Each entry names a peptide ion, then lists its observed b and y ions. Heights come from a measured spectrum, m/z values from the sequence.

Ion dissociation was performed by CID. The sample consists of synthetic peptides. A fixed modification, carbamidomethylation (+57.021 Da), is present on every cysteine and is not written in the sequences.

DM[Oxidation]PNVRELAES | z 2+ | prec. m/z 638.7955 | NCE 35
mass_to_charge = 235.092 rel_int = 5 ann = y2+
mass_to_charge = 263.070 rel_int = 28 ann = b2+
mass_to_charge = 306.130 rel_int = 6 ann = y3+
mass_to_charge = 352.682 rel_int = 1 ann = y6++
mass_to_charge = 360.122 rel_int = 1 ann = b3+
mass_to_charge = 365.171 rel_int = 1 ann = b6++
mass_to_charge = 402.217 rel_int = 1 ann = y7++
mass_to_charge = 419.214 rel_int = 2 ann = y4+
mass_to_charge = 429.692 rel_int = 1 ann = b7++
mass_to_charge = 459.238 rel_int = 1 ann = y8++
mass_to_charge = 474.165 rel_int = 3 ann = b4+
mass_to_charge = 486.234 rel_int = 7 ann = b8++
mass_to_charge = 507.764 rel_int = 50 ann = y9++
mass_to_charge = 521.753 rel_int = 17 ann = b9++
mass_to_charge = 548.256 rel_int = 3 ann = y5+
mass_to_charge = 573.234 rel_int = 16 ann = b5+
mass_to_charge = 581.282 rel_int = 12 ann = y10++
mass_to_charge = 586.274 rel_int = 100 ann = b10++
mass_to_charge = 704.357 rel_int = 18 ann = y6+
mass_to_charge = 729.335 rel_int = 6 ann = b6+
mass_to_charge = 803.426 rel_int = 5 ann = y7+
mass_to_charge = 858.377 rel_int = 5 ann = b7+
mass_to_charge = 917.469 rel_int = 2 ann = y8+
mass_to_charge = 971.461 rel_int = 33 ann = b8+
mass_to_charge = 1014.521 rel_int = 95 ann = y9+
mass_to_charge = 1042.499 rel_int = 42 ann = b9+
mass_to_charge = 1161.557 rel_int = 1 ann = y10+
mass_to_charge = 1171.541 rel_int = 1 ann = b10+

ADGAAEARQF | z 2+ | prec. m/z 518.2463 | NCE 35
mass_to_charge = 166.086 rel_int = 5 ann = y1+
mass_to_charge = 187.071 rel_int = 5 ann = b2+
mass_to_charge = 244.093 rel_int = 18 ann = b3+
mass_to_charge = 294.145 rel_int = 11 ann = y2+
mass_to_charge = 315.130 rel_int = 25 ann = b4+
mass_to_charge = 361.185 rel_int = 4 ann = y6++
mass_to_charge = 371.678 rel_int = 2 ann = b8++
mass_to_charge = 386.167 rel_int = 20 ann = b5+
mass_to_charge = 396.704 rel_int = 1 ann = y7++
mass_to_charge = 425.214 rel_int = 25 ann = y8++
mass_to_charge = 435.707 rel_int = 34 ann = b9++
mass_to_charge = 450.246 rel_int = 39 ann = y3+
mass_to_charge = 482.728 rel_int = 5 ann = y9++
mass_to_charge = 521.283 rel_int = 3 ann = y4+
mass_to_charge = 586.247 rel_int = 14 ann = b7+
mass_to_charge = 650.326 rel_int = 81 ann = y5+
mass_to_charge = 721.363 rel_int = 100 ann = y6+
mass_to_charge = 742.348 rel_int = 34 ann = b8+
mass_to_charge = 792.400 rel_int = 6 ann = y7+
mass_to_charge = 849.421 rel_int = 14 ann = y8+
mass_to_charge = 870.406 rel_int = 14 ann = b9+
mass_to_charge = 964.448 rel_int = 1 ann = y9+

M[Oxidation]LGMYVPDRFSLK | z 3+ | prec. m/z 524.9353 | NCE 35
mass_to_charge = 174.118 rel_int = 1 ann = y3++
mass_to_charge = 260.197 rel_int = 1 ann = y2+
mass_to_charge = 261.127 rel_int = 6 ann = b2+
mass_to_charge = 318.148 rel_int = 2 ann = b3+
mass_to_charge = 325.703 rel_int = 1 ann = y5++
mass_to_charge = 347.229 rel_int = 1 ann = y3+
mass_to_charge = 383.216 rel_int = 1 ann = y6++
mass_to_charge = 431.743 rel_int = 8 ann = y7++
mass_to_charge = 449.189 rel_int = 3 ann = b4+
mass_to_charge = 481.277 rel_int = 14 ann = y8++
mass_to_charge = 494.297 rel_int = 1 ann = y4+
mass_to_charge = 540.254 rel_int = 1 ann = b9++
mass_to_charge = 562.809 rel_int = 6 ann = y9++
mass_to_charge = 612.252 rel_int = 1 ann = b5+
mass_to_charge = 613.788 rel_int = 1 ann = b10++
mass_to_charge = 628.329 rel_int = 5 ann = y10++
mass_to_charge = 650.398 rel_int = 2 ann = y5+
mass_to_charge = 656.840 rel_int = 100 ann = y11++
mass_to_charge = 657.305 rel_int = 100 ann = b11++
mass_to_charge = 711.320 rel_int = 1 ann = b6+
mass_to_charge = 713.382 rel_int = 9 ann = y12++
mass_to_charge = 713.846 rel_int = 9 ann = b12++
mass_to_charge = 765.425 rel_int = 1 ann = y6+
mass_to_charge = 808.373 rel_int = 1 ann = b7+
mass_to_charge = 862.478 rel_int = 3 ann = y7+
mass_to_charge = 923.400 rel_int = 1 ann = b8+
mass_to_charge = 961.547 rel_int = 1 ann = y8+
mass_to_charge = 1079.501 rel_int = 1 ann = b9+
mass_to_charge = 1124.610 rel_int = 1 ann = y9+
mass_to_charge = 1226.570 rel_int = 1 ann = b10+
mass_to_charge = 1255.650 rel_int = 1 ann = y10+

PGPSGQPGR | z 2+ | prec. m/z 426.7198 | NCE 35
mass_to_charge = 155.081 rel_int = 6 ann = b2+
mass_to_charge = 175.119 rel_int = 6 ann = y1+
mass_to_charge = 229.130 rel_int = 3 ann = y4++
mass_to_charge = 232.140 rel_int = 3 ann = y2+
mass_to_charge = 252.134 rel_int = 3 ann = b3+
mass_to_charge = 301.156 rel_int = 5 ann = y6++
mass_to_charge = 329.193 rel_int = 18 ann = y3+
mass_to_charge = 339.166 rel_int = 4 ann = b4+
mass_to_charge = 349.683 rel_int = 100 ann = y7++
mass_to_charge = 378.193 rel_int = 23 ann = y8++
mass_to_charge = 396.188 rel_int = 9 ann = b5+
mass_to_charge = 457.252 rel_int = 4 ann = y4+
mass_to_charge = 514.273 rel_int = 17 ann = y5+
mass_to_charge = 524.246 rel_int = 9 ann = b6+
mass_to_charge = 601.305 rel_int = 9 ann = y6+
mass_to_charge = 678.321 rel_int = 2 ann = b8+
mass_to_charge = 698.358 rel_int = 18 ann = y7+
mass_to_charge = 755.379 rel_int = 14 ann = y8+

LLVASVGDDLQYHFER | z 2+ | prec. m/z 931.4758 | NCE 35
mass_to_charge = 304.162 rel_int = 3 ann = y2+
mass_to_charge = 326.244 rel_int = 5 ann = b3+
mass_to_charge = 397.281 rel_int = 4 ann = b4+
mass_to_charge = 451.230 rel_int = 17 ann = y3+
mass_to_charge = 484.313 rel_int = 5 ann = b5+
mass_to_charge = 554.265 rel_int = 2 ann = y8++
mass_to_charge = 583.381 rel_int = 4 ann = b6+
mass_to_charge = 588.289 rel_int = 40 ann = y4+
mass_to_charge = 611.778 rel_int = 2 ann = y9++
mass_to_charge = 640.289 rel_int = 5 ann = y10++
mass_to_charge = 640.403 rel_int = 5 ann = b7+
mass_to_charge = 689.823 rel_int = 5 ann = y11++
mass_to_charge = 706.364 rel_int = 1 ann = b13++
mass_to_charge = 733.339 rel_int = 20 ann = y12++
mass_to_charge = 751.352 rel_int = 39 ann = y5+
mass_to_charge = 755.430 rel_int = 6 ann = b8+
mass_to_charge = 768.857 rel_int = 39 ann = y13++
mass_to_charge = 779.899 rel_int = 1 ann = b14++
mass_to_charge = 818.392 rel_int = 46 ann = y14++
mass_to_charge = 844.420 rel_int = 1 ann = b15++
mass_to_charge = 870.457 rel_int = 9 ann = b9+
mass_to_charge = 874.934 rel_int = 5 ann = y15++
mass_to_charge = 879.411 rel_int = 26 ann = y6+
mass_to_charge = 983.541 rel_int = 3 ann = b10+
mass_to_charge = 992.495 rel_int = 27 ann = y7+
mass_to_charge = 1107.522 rel_int = 32 ann = y8+
mass_to_charge = 1111.599 rel_int = 5 ann = b11+
mass_to_charge = 1222.549 rel_int = 19 ann = y9+
mass_to_charge = 1274.663 rel_int = 5 ann = b12+
mass_to_charge = 1279.570 rel_int = 100 ann = y10+
mass_to_charge = 1378.639 rel_int = 21 ann = y11+
mass_to_charge = 1411.722 rel_int = 14 ann = b13+
mass_to_charge = 1465.671 rel_int = 24 ann = y12+
mass_to_charge = 1536.708 rel_int = 10 ann = y13+
mass_to_charge = 1558.790 rel_int = 5 ann = b14+
mass_to_charge = 1635.776 rel_int = 3 ann = y14+
mass_to_charge = 1687.833 rel_int = 6 ann = b15+

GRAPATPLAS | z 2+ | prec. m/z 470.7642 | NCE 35
mass_to_charge = 177.087 rel_int = 3 ann = y2+
mass_to_charge = 214.130 rel_int = 1 ann = b2+
mass_to_charge = 227.132 rel_int = 1 ann = b5++
mass_to_charge = 277.656 rel_int = 1 ann = b6++
mass_to_charge = 285.167 rel_int = 1 ann = b3+
mass_to_charge = 290.171 rel_int = 1 ann = y3+
mass_to_charge = 326.182 rel_int = 1 ann = b7++
mass_to_charge = 382.724 rel_int = 7 ann = b8++
mass_to_charge = 387.224 rel_int = 13 ann = y4+
mass_to_charge = 418.243 rel_int = 100 ann = b9++
mass_to_charge = 442.253 rel_int = 1 ann = y9++
mass_to_charge = 453.257 rel_int = 2 ann = b5+
mass_to_charge = 488.271 rel_int = 1 ann = y5+
mass_to_charge = 554.305 rel_int = 16 ann = b6+
mass_to_charge = 559.309 rel_int = 1 ann = y6+
mass_to_charge = 651.357 rel_int = 1 ann = b7+
mass_to_charge = 656.361 rel_int = 1 ann = y7+
mass_to_charge = 727.398 rel_int = 1 ann = y8+
mass_to_charge = 764.441 rel_int = 10 ann = b8+
mass_to_charge = 835.478 rel_int = 1 ann = b9+

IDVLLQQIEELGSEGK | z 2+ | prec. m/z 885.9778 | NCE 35
mass_to_charge = 328.187 rel_int = 15 ann = b3+
mass_to_charge = 333.177 rel_int = 4 ann = y3+
mass_to_charge = 420.209 rel_int = 15 ann = y4+
mass_to_charge = 441.271 rel_int = 25 ann = b4+
mass_to_charge = 477.230 rel_int = 51 ann = y5+
mass_to_charge = 481.245 rel_int = 1 ann = y9++
mass_to_charge = 554.355 rel_int = 23 ann = b5+
mass_to_charge = 590.314 rel_int = 30 ann = y6+
mass_to_charge = 609.304 rel_int = 1 ann = y11++
mass_to_charge = 665.846 rel_int = 7 ann = y12++
mass_to_charge = 682.413 rel_int = 25 ann = b6+
mass_to_charge = 719.357 rel_int = 36 ann = y7+
mass_to_charge = 722.388 rel_int = 9 ann = y13++
mass_to_charge = 771.922 rel_int = 19 ann = y14++
mass_to_charge = 810.472 rel_int = 29 ann = b7+
mass_to_charge = 829.436 rel_int = 1 ann = y15++
mass_to_charge = 848.400 rel_int = 65 ann = y8+
mass_to_charge = 923.556 rel_int = 36 ann = b8+
mass_to_charge = 961.484 rel_int = 48 ann = y9+
mass_to_charge = 1052.599 rel_int = 26 ann = b9+
mass_to_charge = 1089.542 rel_int = 61 ann = y10+
mass_to_charge = 1181.641 rel_int = 35 ann = b10+
mass_to_charge = 1217.601 rel_int = 100 ann = y11+
mass_to_charge = 1294.725 rel_int = 51 ann = b11+
mass_to_charge = 1330.685 rel_int = 47 ann = y12+
mass_to_charge = 1351.747 rel_int = 23 ann = b12+
mass_to_charge = 1438.779 rel_int = 7 ann = b13+
mass_to_charge = 1443.769 rel_int = 13 ann = y13+
mass_to_charge = 1542.837 rel_int = 1 ann = y14+
mass_to_charge = 1567.821 rel_int = 11 ann = b14+
mass_to_charge = 1624.843 rel_int = 2 ann = b15+

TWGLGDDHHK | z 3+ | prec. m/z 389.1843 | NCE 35
mass_to_charge = 147.113 rel_int = 1 ann = y1+
mass_to_charge = 211.119 rel_int = 2 ann = y3++
mass_to_charge = 268.632 rel_int = 6 ann = y4++
mass_to_charge = 284.172 rel_int = 1 ann = y2+
mass_to_charge = 288.134 rel_int = 40 ann = b2+
mass_to_charge = 326.146 rel_int = 1 ann = y5++
mass_to_charge = 345.156 rel_int = 4 ann = b3+
mass_to_charge = 354.657 rel_int = 3 ann = y6++
mass_to_charge = 411.199 rel_int = 2 ann = y7++
mass_to_charge = 439.709 rel_int = 100 ann = y8++
mass_to_charge = 441.691 rel_int = 1 ann = b8++
mass_to_charge = 458.240 rel_int = 1 ann = b4+
mass_to_charge = 510.220 rel_int = 4 ann = b9++
mass_to_charge = 515.261 rel_int = 1 ann = b5+
mass_to_charge = 532.749 rel_int = 12 ann = y9++
mass_to_charge = 536.258 rel_int = 1 ann = y4+
mass_to_charge = 630.288 rel_int = 1 ann = b6+
mass_to_charge = 651.284 rel_int = 1 ann = y5+
mass_to_charge = 708.306 rel_int = 1 ann = y6+
mass_to_charge = 745.315 rel_int = 1 ann = b7+

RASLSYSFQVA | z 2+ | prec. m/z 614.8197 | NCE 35
mass_to_charge = 189.123 rel_int = 2 ann = y2+
mass_to_charge = 228.146 rel_int = 1 ann = b2+
mass_to_charge = 258.150 rel_int = 1 ann = b5++
mass_to_charge = 315.178 rel_int = 1 ann = b3+
mass_to_charge = 317.182 rel_int = 2 ann = y3+
mass_to_charge = 339.682 rel_int = 1 ann = b6++
mass_to_charge = 383.198 rel_int = 1 ann = b7++
mass_to_charge = 428.262 rel_int = 2 ann = b4+
mass_to_charge = 456.732 rel_int = 2 ann = b8++
mass_to_charge = 464.250 rel_int = 2 ann = y4+
mass_to_charge = 515.294 rel_int = 3 ann = b5+
mass_to_charge = 520.762 rel_int = 10 ann = b9++
mass_to_charge = 551.282 rel_int = 8 ann = y5+
mass_to_charge = 570.296 rel_int = 100 ann = b10++
mass_to_charge = 678.357 rel_int = 16 ann = b6+
mass_to_charge = 714.346 rel_int = 2 ann = y6+
mass_to_charge = 765.389 rel_int = 4 ann = b7+
mass_to_charge = 801.378 rel_int = 1 ann = y7+
mass_to_charge = 912.457 rel_int = 6 ann = b8+
mass_to_charge = 914.462 rel_int = 1 ann = y8+
mass_to_charge = 1001.494 rel_int = 1 ann = y9+
mass_to_charge = 1040.516 rel_int = 16 ann = b9+
mass_to_charge = 1072.531 rel_int = 1 ann = y10+
mass_to_charge = 1139.584 rel_int = 1 ann = b10+

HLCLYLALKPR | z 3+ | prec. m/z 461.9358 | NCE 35
mass_to_charge = 175.119 rel_int = 5 ann = y1+
mass_to_charge = 200.637 rel_int = 2 ann = y3++
mass_to_charge = 206.094 rel_int = 1 ann = b3++
mass_to_charge = 251.150 rel_int = 23 ann = b2+
mass_to_charge = 257.179 rel_int = 10 ann = y4++
mass_to_charge = 262.636 rel_int = 1 ann = b4++
mass_to_charge = 272.172 rel_int = 25 ann = y2+
mass_to_charge = 292.698 rel_int = 23 ann = y5++
mass_to_charge = 344.168 rel_int = 11 ann = b5++
mass_to_charge = 349.240 rel_int = 18 ann = y6++
mass_to_charge = 400.267 rel_int = 51 ann = y3+
mass_to_charge = 400.710 rel_int = 51 ann = b6++
mass_to_charge = 411.181 rel_int = 5 ann = b3+
mass_to_charge = 430.771 rel_int = 5 ann = y7++
mass_to_charge = 436.228 rel_int = 6 ann = b7++
mass_to_charge = 487.313 rel_int = 7 ann = y8++
mass_to_charge = 513.351 rel_int = 63 ann = y4+
mass_to_charge = 524.265 rel_int = 41 ann = b4+
mass_to_charge = 556.818 rel_int = 1 ann = b9++
mass_to_charge = 567.329 rel_int = 100 ann = y9++
mass_to_charge = 584.388 rel_int = 82 ann = y5+
mass_to_charge = 605.344 rel_int = 1 ann = b10++
mass_to_charge = 623.871 rel_int = 42 ann = y10++
mass_to_charge = 687.328 rel_int = 57 ann = b5+
mass_to_charge = 697.472 rel_int = 27 ann = y6+
mass_to_charge = 800.412 rel_int = 27 ann = b6+
mass_to_charge = 860.535 rel_int = 7 ann = y7+
mass_to_charge = 871.449 rel_int = 17 ann = b7+
mass_to_charge = 973.619 rel_int = 1 ann = y8+
mass_to_charge = 984.534 rel_int = 5 ann = b8+
mass_to_charge = 1112.629 rel_int = 1 ann = b9+
mass_to_charge = 1133.650 rel_int = 1 ann = y9+

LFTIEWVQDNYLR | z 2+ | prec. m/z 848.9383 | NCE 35
mass_to_charge = 261.160 rel_int = 2 ann = b2+
mass_to_charge = 288.203 rel_int = 7 ann = y2+
mass_to_charge = 362.207 rel_int = 7 ann = b3+
mass_to_charge = 404.701 rel_int = 1 ann = y6++
mass_to_charge = 451.266 rel_int = 12 ann = y3+
mass_to_charge = 454.235 rel_int = 1 ann = y7++
mass_to_charge = 475.292 rel_int = 4 ann = b4+
mass_to_charge = 547.275 rel_int = 1 ann = y8++
mass_to_charge = 565.309 rel_int = 19 ann = y4+
mass_to_charge = 604.334 rel_int = 12 ann = b5+
mass_to_charge = 668.338 rel_int = 2 ann = y10++
mass_to_charge = 680.336 rel_int = 47 ann = y5+
mass_to_charge = 718.862 rel_int = 18 ann = y11++
mass_to_charge = 790.413 rel_int = 24 ann = b6+
mass_to_charge = 792.396 rel_int = 6 ann = y12++
mass_to_charge = 808.395 rel_int = 100 ann = y6+
mass_to_charge = 889.482 rel_int = 23 ann = b7+
mass_to_charge = 907.463 rel_int = 61 ann = y7+
mass_to_charge = 1017.540 rel_int = 15 ann = b8+
mass_to_charge = 1093.542 rel_int = 94 ann = y8+
mass_to_charge = 1132.567 rel_int = 12 ann = b9+
mass_to_charge = 1222.585 rel_int = 49 ann = y9+
mass_to_charge = 1246.610 rel_int = 7 ann = b10+
mass_to_charge = 1335.669 rel_int = 11 ann = y10+
mass_to_charge = 1409.674 rel_int = 9 ann = b11+
mass_to_charge = 1436.717 rel_int = 11 ann = y11+
mass_to_charge = 1522.758 rel_int = 7 ann = b12+
mass_to_charge = 1583.785 rel_int = 1 ann = y12+

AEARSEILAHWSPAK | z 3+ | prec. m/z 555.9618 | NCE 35
mass_to_charge = 158.105 rel_int = 1 ann = y3++
mass_to_charge = 201.087 rel_int = 2 ann = b2+
mass_to_charge = 218.150 rel_int = 3 ann = y2+
mass_to_charge = 258.132 rel_int = 1 ann = b5++
mass_to_charge = 272.124 rel_int = 1 ann = b3+
mass_to_charge = 315.203 rel_int = 13 ann = y3+
mass_to_charge = 322.654 rel_int = 2 ann = b6++
mass_to_charge = 363.190 rel_int = 32 ann = y6++
mass_to_charge = 379.196 rel_int = 3 ann = b7++
mass_to_charge = 398.709 rel_int = 13 ann = y7++
mass_to_charge = 402.235 rel_int = 16 ann = y4+
mass_to_charge = 428.225 rel_int = 4 ann = b4+
mass_to_charge = 435.738 rel_int = 8 ann = b8++
mass_to_charge = 455.251 rel_int = 11 ann = y8++
mass_to_charge = 471.256 rel_int = 6 ann = b9++
mass_to_charge = 511.793 rel_int = 17 ann = y9++
mass_to_charge = 515.257 rel_int = 4 ann = b5+
mass_to_charge = 539.786 rel_int = 17 ann = b10++
mass_to_charge = 576.314 rel_int = 7 ann = y10++
mass_to_charge = 588.314 rel_int = 49 ann = y5+
mass_to_charge = 619.830 rel_int = 7 ann = y11++
mass_to_charge = 632.825 rel_int = 32 ann = b11++
mass_to_charge = 644.300 rel_int = 25 ann = b6+
mass_to_charge = 676.341 rel_int = 57 ann = b12++
mass_to_charge = 724.868 rel_int = 13 ann = b13++
mass_to_charge = 725.373 rel_int = 49 ann = y6+
mass_to_charge = 733.399 rel_int = 6 ann = y13++
mass_to_charge = 757.384 rel_int = 34 ann = b7+
mass_to_charge = 760.386 rel_int = 100 ann = b14++
mass_to_charge = 796.410 rel_int = 25 ann = y7+
mass_to_charge = 870.468 rel_int = 21 ann = b8+
mass_to_charge = 909.494 rel_int = 6 ann = y8+
mass_to_charge = 941.505 rel_int = 44 ann = b9+
mass_to_charge = 1022.578 rel_int = 1 ann = y9+
mass_to_charge = 1078.564 rel_int = 6 ann = b10+
mass_to_charge = 1151.621 rel_int = 1 ann = y10+
mass_to_charge = 1264.643 rel_int = 1 ann = b11+
mass_to_charge = 1351.675 rel_int = 1 ann = b12+

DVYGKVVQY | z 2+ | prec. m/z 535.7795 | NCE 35
mass_to_charge = 182.081 rel_int = 20 ann = y1+
mass_to_charge = 215.103 rel_int = 27 ann = b2+
mass_to_charge = 282.145 rel_int = 1 ann = b5++
mass_to_charge = 310.140 rel_int = 16 ann = y2+
mass_to_charge = 318.689 rel_int = 1 ann = y5++
mass_to_charge = 331.679 rel_int = 1 ann = b6++
mass_to_charge = 347.200 rel_int = 1 ann = y6++
mass_to_charge = 378.166 rel_int = 10 ann = b3+
mass_to_charge = 381.213 rel_int = 1 ann = b7++
mass_to_charge = 409.208 rel_int = 5 ann = y3+
mass_to_charge = 435.187 rel_int = 3 ann = b4+
mass_to_charge = 445.243 rel_int = 18 ann = b8++
mass_to_charge = 478.266 rel_int = 2 ann = y8++
mass_to_charge = 508.277 rel_int = 5 ann = y4+
mass_to_charge = 563.282 rel_int = 6 ann = b5+
mass_to_charge = 636.372 rel_int = 3 ann = y5+
mass_to_charge = 662.351 rel_int = 10 ann = b6+
mass_to_charge = 693.393 rel_int = 32 ann = y6+
mass_to_charge = 761.419 rel_int = 39 ann = b7+
mass_to_charge = 856.456 rel_int = 100 ann = y7+
mass_to_charge = 889.478 rel_int = 74 ann = b8+
mass_to_charge = 955.525 rel_int = 1 ann = y8+